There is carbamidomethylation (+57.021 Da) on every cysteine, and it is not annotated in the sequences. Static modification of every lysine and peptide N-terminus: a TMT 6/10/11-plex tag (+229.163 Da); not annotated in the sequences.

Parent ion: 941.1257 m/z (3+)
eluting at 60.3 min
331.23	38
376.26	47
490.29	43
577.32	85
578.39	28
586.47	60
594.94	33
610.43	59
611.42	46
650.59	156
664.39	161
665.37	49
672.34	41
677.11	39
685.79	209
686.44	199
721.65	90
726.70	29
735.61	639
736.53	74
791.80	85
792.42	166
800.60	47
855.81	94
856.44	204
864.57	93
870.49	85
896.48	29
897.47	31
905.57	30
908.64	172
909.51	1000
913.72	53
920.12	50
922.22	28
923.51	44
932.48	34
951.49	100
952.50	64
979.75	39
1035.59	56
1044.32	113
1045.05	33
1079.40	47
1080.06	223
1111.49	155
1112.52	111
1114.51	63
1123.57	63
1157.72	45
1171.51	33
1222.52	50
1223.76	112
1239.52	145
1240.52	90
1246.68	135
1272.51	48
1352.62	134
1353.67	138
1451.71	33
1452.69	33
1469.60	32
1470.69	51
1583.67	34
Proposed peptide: TPPFSHCDQAVLQCSEASSNK
Confidence in the match: high, 99%
Matched intensity: 47% | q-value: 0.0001 | Source protein: A-kinase anchor protein 11 (AKAP11, Q9UKA4) | Location: 915-935 | Observed mass: 2820.355 Da
Fragment ions:
331.23	38 <b1>
376.26	47 <y1>
490.29	43 <y2>
577.32	85 <y3>
578.39	28 <y3 M+1>
586.47	60 <b8^2>
594.94	33 <?>
610.43	59 <?>
611.42	46 <?>
650.59	156 <b9^2>
664.39	161 <y4>
665.37	49 <y4 M+1>
672.34	41 <b4>
677.11	39 <?>
685.79	209 <b10^2>
686.44	199 <?>
721.65	90 <?>
726.70	29 <?>
735.61	639 <b11^2>
736.53	74 <?>
791.80	85 <b12^2>
792.42	166 <?>
800.60	47 <?>
855.81	94 <b13^2>
856.44	204 <?>
864.57	93 <y6>
870.49	85 <?>
896.48	29 <b6>
897.47	31 <?>
905.57	30 <?>
908.64	172 <?>
909.51	1000 <?>
913.72	53 <?>
920.12	50 <?>
922.22	28 <?>
923.51	44 <?>
932.48	34 <?>
951.49	100 <y7>
952.50	64 <y7 M+1>
979.75	39 <?>
1035.59	56 <?>
1044.32	113 <b16^2>
1045.05	33 <?>
1079.40	47 <b17^2>
1080.06	223 <?>
1111.49	155 <y8>
1112.52	111 <y8 M+1>
1114.51	63 <?>
1123.57	63 <?>
1157.72	45 <?>
1171.51	33 <b8>
1222.52	50 <y9-NH3>
1223.76	112 <b20^2>
1239.52	145 <y9>
1240.52	90 <y9 M+1>
1246.68	135 <?>
1272.51	48 <?>
1352.62	134 <y10>
1353.67	138 <?>
1451.71	33 <?>
1452.69	33 <b11-NH3>
1469.60	32 <b11>
1470.69	51 <?>
1583.67	34 <?>

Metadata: The material is from Homo sapiens. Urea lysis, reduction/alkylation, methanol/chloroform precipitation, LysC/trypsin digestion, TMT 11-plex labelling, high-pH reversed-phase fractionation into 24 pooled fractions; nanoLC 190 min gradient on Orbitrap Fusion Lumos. For digestion, trypsin was used. Fragmentation was carried out by CID, with Orbitrap Fusion Lumos as the instrument. Fragment m/z values are accurate only to about 0.5.